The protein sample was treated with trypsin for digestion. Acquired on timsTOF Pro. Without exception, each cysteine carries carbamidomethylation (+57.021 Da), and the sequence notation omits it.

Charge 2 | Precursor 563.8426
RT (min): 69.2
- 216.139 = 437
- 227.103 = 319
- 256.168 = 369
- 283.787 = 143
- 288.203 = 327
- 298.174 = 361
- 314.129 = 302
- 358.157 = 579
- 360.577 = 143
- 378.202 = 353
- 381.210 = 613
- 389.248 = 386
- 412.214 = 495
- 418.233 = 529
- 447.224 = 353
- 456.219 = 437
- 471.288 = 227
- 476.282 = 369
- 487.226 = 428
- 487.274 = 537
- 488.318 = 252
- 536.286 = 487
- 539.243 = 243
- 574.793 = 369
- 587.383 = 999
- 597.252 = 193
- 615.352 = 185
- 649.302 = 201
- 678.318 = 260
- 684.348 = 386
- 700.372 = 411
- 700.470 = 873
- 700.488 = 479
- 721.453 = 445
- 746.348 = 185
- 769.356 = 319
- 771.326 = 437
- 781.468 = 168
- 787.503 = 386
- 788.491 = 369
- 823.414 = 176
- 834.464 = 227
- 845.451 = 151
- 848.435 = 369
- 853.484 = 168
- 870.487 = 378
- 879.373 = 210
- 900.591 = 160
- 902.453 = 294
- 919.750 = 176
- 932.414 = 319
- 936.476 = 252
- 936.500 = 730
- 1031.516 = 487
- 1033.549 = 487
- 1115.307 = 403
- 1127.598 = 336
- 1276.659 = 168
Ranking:
- EPLSIVVTLR 99%
PTMs: none
Elemental formula: C51H91N13O15
Calculated mass: 1125.6758 Da
Matched intensity: 19%
Order not fixed by the main ion series: E1-P2, L9-R10
Interpreted peaks: 288.20 -> y2; 389.25 -> y3; 488.32 -> y4; 587.38 -> y5; 700.47 -> y6; 787.50 -> y7; 900.59 -> y8; 227.10 -> b2; 471.29 -> y4-NH3